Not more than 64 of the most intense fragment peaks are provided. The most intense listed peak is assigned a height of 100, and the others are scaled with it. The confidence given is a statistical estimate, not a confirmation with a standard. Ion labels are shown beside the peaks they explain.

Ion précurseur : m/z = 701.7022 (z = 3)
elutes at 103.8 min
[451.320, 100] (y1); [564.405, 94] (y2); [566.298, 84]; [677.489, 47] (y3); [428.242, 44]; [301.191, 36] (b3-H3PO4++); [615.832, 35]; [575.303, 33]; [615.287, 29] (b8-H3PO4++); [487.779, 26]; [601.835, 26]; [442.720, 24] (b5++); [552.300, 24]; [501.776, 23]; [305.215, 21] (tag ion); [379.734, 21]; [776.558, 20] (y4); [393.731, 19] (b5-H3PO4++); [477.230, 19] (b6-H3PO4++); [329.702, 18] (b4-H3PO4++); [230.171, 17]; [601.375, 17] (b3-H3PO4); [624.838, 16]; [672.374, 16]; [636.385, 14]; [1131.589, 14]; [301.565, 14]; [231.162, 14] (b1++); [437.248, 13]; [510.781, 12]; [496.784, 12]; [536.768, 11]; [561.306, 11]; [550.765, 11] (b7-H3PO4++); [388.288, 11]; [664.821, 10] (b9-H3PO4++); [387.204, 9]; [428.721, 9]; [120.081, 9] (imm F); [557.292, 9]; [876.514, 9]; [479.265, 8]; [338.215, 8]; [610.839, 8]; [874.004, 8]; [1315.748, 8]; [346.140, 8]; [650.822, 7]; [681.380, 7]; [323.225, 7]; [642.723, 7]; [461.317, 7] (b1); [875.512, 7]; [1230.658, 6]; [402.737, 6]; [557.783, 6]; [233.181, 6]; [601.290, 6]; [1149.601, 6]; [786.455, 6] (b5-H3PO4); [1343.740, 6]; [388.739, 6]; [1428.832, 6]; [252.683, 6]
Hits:
- (tmtpro)-RAS(ph)GQS(ph)FEVILK(tmtpro)	0.99
PTMs: a TMTpro tag on the N-terminus, phosphorylation on S3, phosphorylation on S6 and a TMTpro tag on K12 | Elemental formula: C75[13C]14H151N19[15N]4O30P2 | Theoretical neutral mass: 2102.0824 Da | Intensity explained: 43% | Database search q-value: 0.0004 | From protein: Stathmin-3 (Stmn3, O70166) | Protein's organism: Mus musculus | Precursor neutral mass: 2102.085 Da | Order taken from the database: A2-Q5, S6-E8

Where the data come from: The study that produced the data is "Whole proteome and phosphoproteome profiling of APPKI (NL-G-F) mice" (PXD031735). The sample comes from Mus musculus. Conditions of this sample: material: brain. The peptides come from proteins digested with trypsin. Instrument used: Q Exactive HF. Fragmentation used: HCD.